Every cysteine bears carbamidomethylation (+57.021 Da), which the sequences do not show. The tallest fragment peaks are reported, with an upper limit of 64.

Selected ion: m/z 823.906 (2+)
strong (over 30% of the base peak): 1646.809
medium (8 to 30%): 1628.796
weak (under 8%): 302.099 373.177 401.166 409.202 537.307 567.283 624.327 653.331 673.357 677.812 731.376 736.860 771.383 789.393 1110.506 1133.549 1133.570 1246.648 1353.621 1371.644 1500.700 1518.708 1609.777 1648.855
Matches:
1. GEDVISEKHDKDFK (prob. 99%)
Mods: none | Formula: C71H111N19O26 | Calculated monoisotopic mass: 1645.7948 Da | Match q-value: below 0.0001 | Protein: DUF3276 family protein (D1631_17570, A0A3M7TJG7) | Protein positions: 86-99 | Species: Chryseobacterium nematophagum | Stretches of unproven order: G1-D3, S6-K8, H9-D10
Peak assignments: y3 = 409.202; y4 = 537.307; y6 = 789.393; y9 = 1133.549; y9²⁺ = 567.283; y10 = 1246.648; y11²⁺ = 673.357; b3 = 302.099; b4 = 401.166; b10 = 1110.506; b12 = 1353.621; b13 = 1500.700; y6-H2O = 771.383; precursor = 1646.809

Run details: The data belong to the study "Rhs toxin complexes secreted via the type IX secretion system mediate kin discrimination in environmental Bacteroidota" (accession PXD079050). Biological source: Chryseobacterium nematophagum. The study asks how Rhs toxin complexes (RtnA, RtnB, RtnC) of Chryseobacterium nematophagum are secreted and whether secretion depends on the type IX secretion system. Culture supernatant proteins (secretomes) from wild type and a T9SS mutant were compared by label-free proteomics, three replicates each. Recorded for this sample: material: culture supernatant (secreted proteins); time: overnight culture; extract: TCA precipitation. Protease used: trypsin. The peptides were measured on timsTOF HT.